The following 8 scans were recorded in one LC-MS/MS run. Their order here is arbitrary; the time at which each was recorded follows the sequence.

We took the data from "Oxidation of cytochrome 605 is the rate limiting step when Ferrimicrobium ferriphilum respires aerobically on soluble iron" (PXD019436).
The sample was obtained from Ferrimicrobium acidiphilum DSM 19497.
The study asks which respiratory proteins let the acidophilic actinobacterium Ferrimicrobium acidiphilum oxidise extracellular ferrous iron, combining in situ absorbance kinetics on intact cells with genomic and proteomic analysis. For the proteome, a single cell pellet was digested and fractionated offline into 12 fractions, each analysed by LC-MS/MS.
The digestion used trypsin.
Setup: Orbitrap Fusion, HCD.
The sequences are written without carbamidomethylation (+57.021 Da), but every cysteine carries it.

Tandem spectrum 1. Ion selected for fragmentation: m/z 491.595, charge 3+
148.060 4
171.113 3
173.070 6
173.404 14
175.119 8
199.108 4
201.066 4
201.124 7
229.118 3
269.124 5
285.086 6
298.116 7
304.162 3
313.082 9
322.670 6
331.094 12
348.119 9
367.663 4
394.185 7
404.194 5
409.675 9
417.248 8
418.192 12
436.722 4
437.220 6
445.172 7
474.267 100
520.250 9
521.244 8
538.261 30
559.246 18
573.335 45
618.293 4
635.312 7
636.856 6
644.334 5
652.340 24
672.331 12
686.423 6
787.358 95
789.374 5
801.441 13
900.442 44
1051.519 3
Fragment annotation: 175.119 y(1) +R; 304.162 y(2) +E; 417.248 y(3) +I; 474.267 y(4) +G; 573.335 y(5) +V; 686.423 y(6) +L; 801.441 y(7) +D; 559.246 b(5); 672.331 b(6) +I; 787.358 b(7) +D; 394.185 b(7)²⁺; 900.442 b(8) +L; 269.124 b(2)-NH3; 644.334 a(6); 171.113 int GI; 201.124 int ID-CO; 229.118 int ID
Likeliest peptide: ERDTGIDLVGIER - 0.99
tR = 30.1 min

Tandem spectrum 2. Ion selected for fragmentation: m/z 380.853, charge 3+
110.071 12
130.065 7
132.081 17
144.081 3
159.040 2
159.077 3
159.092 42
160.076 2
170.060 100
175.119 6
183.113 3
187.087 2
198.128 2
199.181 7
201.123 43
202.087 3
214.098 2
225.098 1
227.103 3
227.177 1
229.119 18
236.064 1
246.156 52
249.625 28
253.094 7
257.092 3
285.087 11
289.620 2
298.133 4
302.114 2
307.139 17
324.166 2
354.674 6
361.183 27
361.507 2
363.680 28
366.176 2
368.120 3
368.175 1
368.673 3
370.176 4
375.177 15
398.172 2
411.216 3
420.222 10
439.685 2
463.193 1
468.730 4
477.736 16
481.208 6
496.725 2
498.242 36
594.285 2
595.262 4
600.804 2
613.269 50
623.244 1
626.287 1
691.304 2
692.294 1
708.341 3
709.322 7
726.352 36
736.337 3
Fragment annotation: 175.119 y(1) +R; 246.156 y(2) +A; 361.183 y(3) +D; 498.242 y(4) +H; 249.625 y(4)²⁺; 613.269 y(5) +D; 307.139 y(5)²⁺; 726.352 y(6) +L; 363.680 y(6)²⁺; 420.222 y(7)²⁺ +L; 477.736 y(8)²⁺ +D; 302.114 b(2) +WD; 595.262 y(5)-H2O; 298.133 y(5)-H2O²⁺; 708.341 y(6)-H2O; 709.322 y(6)-NH3; 354.674 y(6)-H2O²⁺; 411.216 y(7)-H2O²⁺; 468.730 y(8)-H2O²⁺; 375.177 parent-NH3³⁺; 199.181 int LL-CO; 201.123 int DL-CO; 225.098 int DH-CO; 227.177 int LL; 229.119 int DL; 253.094 int DH; 366.176 int LDH; 368.120 int DHD; 110.071 imm(H); 159.092 imm(W)
Likeliest peptide: WDLLDHDAR - 0.99
tR = 29.2 min

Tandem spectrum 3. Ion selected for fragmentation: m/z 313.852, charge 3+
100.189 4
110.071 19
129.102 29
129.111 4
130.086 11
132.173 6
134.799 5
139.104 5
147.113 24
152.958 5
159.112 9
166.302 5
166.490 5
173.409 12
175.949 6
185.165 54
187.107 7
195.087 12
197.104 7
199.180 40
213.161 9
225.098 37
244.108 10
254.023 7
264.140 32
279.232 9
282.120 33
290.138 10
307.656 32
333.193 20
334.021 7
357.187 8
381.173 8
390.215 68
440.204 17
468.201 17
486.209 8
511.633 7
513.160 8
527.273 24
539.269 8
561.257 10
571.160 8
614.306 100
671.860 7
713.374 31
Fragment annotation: 147.113 y(1) +K; 333.193 y(2) +W; 390.215 y(3) +G; 527.273 y(4) +H; 264.140 y(4)²⁺; 614.306 y(5) +S; 307.656 y(5)²⁺; 713.374 y(6) +V; 357.187 y(6)²⁺; 129.102 y(1)-H2O; 130.086 y(1)-NH3; 199.180 a(2); 159.112 int VS-CO; 185.165 int LV-CO; 187.107 int VS; 195.087 int HG; 197.104 int SH-CO; 213.161 int LV; 225.098 int SH; 244.108 int GW; 282.120 int SHG; 468.201 int SHGW; 110.071 imm(H)
Likeliest peptide: LLVSHGWK - 0.99
tR = 64.5 min

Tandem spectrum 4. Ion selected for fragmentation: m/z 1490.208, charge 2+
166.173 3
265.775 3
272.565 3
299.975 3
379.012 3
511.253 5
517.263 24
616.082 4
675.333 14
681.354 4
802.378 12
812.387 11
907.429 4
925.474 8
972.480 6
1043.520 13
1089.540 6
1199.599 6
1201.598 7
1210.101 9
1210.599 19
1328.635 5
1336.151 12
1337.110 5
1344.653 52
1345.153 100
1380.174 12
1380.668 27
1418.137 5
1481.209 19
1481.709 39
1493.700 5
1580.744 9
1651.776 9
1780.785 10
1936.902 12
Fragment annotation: 517.263 y(5); 675.333 y(7) +GT; 812.387 y(8) +H; 925.474 y(9) +L; 1493.700 y(13); 1580.744 y(14) +S; 1651.776 y(15) +A; 1936.902 y(18) +GVE; 1089.540 y(21)²⁺ +GLA; 1210.101 y(23)²⁺ +QI; 1344.653 y(26)²⁺ +PGD; 1380.174 y(27)²⁺ +A; 802.378 b(8); 972.480 b(10) +GL; 1043.520 b(11) +A; 1199.599 b(13) +GV; 1328.635 b(14) +E; 1201.598 y(23)-NH3²⁺; 1336.151 y(26)-NH3²⁺; 1481.209 parent-H2O²⁺; 1481.709 parent-NH3²⁺; 511.253 int PGDQI; 1210.599 y(23)²⁺ isotope; 1345.153 y(26)²⁺ isotope; 1380.668 y(27)²⁺ isotope
Likeliest peptide: GYAPGDQIGLAGVEASYQNYLHGTPGSEK - 0.99
tR = 36.9 min

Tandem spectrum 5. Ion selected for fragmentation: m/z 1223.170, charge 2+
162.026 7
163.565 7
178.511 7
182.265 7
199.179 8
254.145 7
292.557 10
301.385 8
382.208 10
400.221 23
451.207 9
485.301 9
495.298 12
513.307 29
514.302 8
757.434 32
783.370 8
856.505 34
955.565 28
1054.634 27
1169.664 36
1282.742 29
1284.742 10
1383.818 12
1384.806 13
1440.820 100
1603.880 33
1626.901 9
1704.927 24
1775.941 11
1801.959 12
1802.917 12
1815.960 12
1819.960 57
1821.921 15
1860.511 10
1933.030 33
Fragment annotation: 757.434 y(7); 856.505 y(8) +V; 955.565 y(9) +V; 1054.634 y(10) +V; 1169.664 y(11) +D; 1282.742 y(12) +L; 1383.818 y(13) +T; 1440.820 y(14) +G; 1603.880 y(15) +Y; 1704.927 y(16) +T; 1819.960 y(17) +D; 1933.030 y(18) +I; 513.307 b(5); 1801.959 y(17)-H2O; 1802.917 y(17)-NH3; 495.298 b(5)-H2O; 199.179 a(2); 400.221 int INTA
Likeliest peptide: IINTAIDTYGTLDVVVNNAGILR - 0.99
tR = 44.6 min

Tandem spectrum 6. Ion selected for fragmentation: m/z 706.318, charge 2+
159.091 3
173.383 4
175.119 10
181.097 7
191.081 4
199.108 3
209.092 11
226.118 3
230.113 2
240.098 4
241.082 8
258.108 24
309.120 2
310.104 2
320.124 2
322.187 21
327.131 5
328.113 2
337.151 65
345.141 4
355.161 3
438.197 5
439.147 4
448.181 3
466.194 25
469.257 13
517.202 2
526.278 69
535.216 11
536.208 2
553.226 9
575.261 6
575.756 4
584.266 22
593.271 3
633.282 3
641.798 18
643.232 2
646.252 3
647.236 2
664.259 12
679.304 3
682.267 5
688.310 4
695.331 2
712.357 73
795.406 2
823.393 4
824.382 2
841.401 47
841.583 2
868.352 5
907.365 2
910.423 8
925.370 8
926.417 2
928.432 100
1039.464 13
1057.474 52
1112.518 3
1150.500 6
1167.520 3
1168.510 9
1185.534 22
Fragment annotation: 175.119 y(1) +R; 322.187 y(2) +F; 469.257 y(3) +F; 526.278 y(4) +G; 712.357 y(5) +W; 841.401 y(6) +E; 928.432 y(7) +S; 1057.474 y(8) +E; 1185.534 y(9) +Q; 593.271 y(9)²⁺; 641.798 y(10)²⁺ +P; 355.161 b(3) +EPQ; 695.331 y(5)-NH3; 823.393 y(6)-H2O; 910.423 y(7)-H2O; 1039.464 y(8)-H2O; 1167.520 y(9)-H2O; 1168.510 y(9)-NH3; 584.266 y(9)-H2O²⁺; 633.282 y(10)-NH3²⁺; 209.092 b(2)-H2O; 337.151 b(3)-H2O; 466.194 b(4)-H2O; 553.226 b(5)-H2O; 682.267 b(6)-H2O; 868.352 b(7)-H2O; 925.370 b(8)-H2O; 199.108 a(2); 226.118 int PQ; 230.113 int QE-CO; 240.098 int QE-H2O; 258.108 int QE; 327.131 int QES-H2O; 345.141 int QES; 159.091 imm(W)
Likeliest peptide: EPQESEWGFFR - 0.99
tR = 35.9 min

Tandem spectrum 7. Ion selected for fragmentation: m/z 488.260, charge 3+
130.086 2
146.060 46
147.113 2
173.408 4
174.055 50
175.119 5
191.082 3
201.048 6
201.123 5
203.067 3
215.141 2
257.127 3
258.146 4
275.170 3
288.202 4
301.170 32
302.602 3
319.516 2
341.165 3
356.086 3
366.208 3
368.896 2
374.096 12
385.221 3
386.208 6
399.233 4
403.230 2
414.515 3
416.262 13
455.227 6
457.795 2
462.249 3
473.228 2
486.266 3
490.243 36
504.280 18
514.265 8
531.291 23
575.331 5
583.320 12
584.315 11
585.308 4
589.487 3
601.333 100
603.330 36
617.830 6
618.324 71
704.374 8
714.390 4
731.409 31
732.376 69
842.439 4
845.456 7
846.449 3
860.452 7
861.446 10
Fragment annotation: 175.119 y(1) +R; 288.202 y(2) +L; 416.262 y(3) +Q; 531.291 y(4) +D; 618.324 y(5) +S; 731.409 y(6) +L; 366.208 y(6)²⁺; 860.452 y(7) +E; 490.243 b(4); 603.330 b(5) +I; 732.376 b(6) +E; 845.456 b(7) +L; 399.233 y(3)-NH3; 514.265 y(4)-NH3; 842.439 y(7)-H2O; 462.249 a(4); 575.331 a(5); 704.374 a(6); 201.123 int LS; 203.067 int SD
Likeliest peptide: RFGEIELSDQLR - 0.99
tR = 30.4 min

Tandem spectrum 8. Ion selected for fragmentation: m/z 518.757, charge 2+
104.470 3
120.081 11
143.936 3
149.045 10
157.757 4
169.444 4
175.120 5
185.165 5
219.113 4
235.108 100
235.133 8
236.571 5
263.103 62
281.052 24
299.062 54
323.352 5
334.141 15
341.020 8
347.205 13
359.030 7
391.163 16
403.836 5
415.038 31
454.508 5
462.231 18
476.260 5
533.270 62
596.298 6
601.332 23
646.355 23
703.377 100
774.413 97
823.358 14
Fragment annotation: 175.120 y(1) +R; 347.205 y(3) +TA; 462.231 y(4) +D; 533.270 y(5) +A; 646.355 y(6) +L; 703.377 y(7) +G; 774.413 y(8) +A; 263.103 b(2) +DF; 334.141 b(3) +A; 391.163 b(4) +G; 235.108 a(2); 219.113 int FA; 120.081 imm(F)
Likeliest peptide: DFAGLADTAR - 0.99
tR = 29.2 min